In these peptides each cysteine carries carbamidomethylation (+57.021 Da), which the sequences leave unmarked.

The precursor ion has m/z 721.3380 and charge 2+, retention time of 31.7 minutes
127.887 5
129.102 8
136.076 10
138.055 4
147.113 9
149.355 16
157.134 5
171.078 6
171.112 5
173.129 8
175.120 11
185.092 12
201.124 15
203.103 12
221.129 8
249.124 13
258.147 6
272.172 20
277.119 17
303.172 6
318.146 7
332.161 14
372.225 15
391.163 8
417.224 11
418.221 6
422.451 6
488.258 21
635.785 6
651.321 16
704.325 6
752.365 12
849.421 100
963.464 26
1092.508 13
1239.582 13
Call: TTFENPTYAGGRQ
Assignment confidence: 90%
Modifications: none
Monoisotopic mass: 1440.6634 Da
Precursor error: -1.3 ppm
Intensity explained: 64%
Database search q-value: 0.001
Peak assignments: 417.22: y4, 488.26: y5, 651.32: y6, 752.37: y7, 849.42: y8, 963.46: y9, 1092.51: y10, 1239.58: y11, 203.10: b2, 185.09: b2-H2O, 332.16: b3-H2O, 221.13: internal TF-CO, 249.12: internal TF, 277.12: internal FE, 391.16: internal FEN, 136.08: Y immonium

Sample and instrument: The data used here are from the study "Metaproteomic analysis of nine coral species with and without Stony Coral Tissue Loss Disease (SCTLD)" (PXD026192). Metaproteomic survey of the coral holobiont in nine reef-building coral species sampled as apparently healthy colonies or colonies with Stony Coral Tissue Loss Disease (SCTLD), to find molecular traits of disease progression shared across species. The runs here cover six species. Experimental condition: organism: Colpophyllia natans; material: coral nubbin (tissue with skeleton). Digestion protease: trypsin. The peptides were measured on Orbitrap Fusion Lumos.